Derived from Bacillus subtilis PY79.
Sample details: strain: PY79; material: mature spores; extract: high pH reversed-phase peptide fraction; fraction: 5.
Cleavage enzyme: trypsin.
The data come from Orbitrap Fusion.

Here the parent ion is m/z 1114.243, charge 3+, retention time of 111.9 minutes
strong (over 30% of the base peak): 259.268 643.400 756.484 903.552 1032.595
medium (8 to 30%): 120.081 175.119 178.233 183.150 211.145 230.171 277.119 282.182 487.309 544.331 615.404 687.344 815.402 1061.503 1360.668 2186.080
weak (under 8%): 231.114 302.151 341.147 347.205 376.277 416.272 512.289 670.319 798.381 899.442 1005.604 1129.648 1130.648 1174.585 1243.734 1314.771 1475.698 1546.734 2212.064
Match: (tmt)-SVAGVIFEPLAFTAVADGQIYM(ox)QPNETAR (high, 90%)
Formula: C147[13C]4H235N36[15N]O46S
Monoisotopic mass: 3339.7012 Da
Matched intensity: 81%
Species: Bacillus subtilis
Observed mass: 3339.707 Da
Marked peaks:
  1032.60 b8
  756.48 b6
  643.40 b5
  903.55 b7
  544.33 b4
  1061.50 y9-CH4SO
  687.34 y6
  120.08 Imm-F
  282.18 internal PLA
  211.15 internal PL
  183.15 internal PL-CO
  230.17 intact tag
  175.12 y1
  615.40 a5
  277.12 internal FE
  487.31 b3
  815.40 y7
  347.21 y3
  1174.59 y10-CH4SO
  2212.06 y20
  1130.65 b9 13C
  416.27 b2
  798.38 y7-NH3
  1129.65 b9
  670.32 y6-NH3
  341.15 internal PNE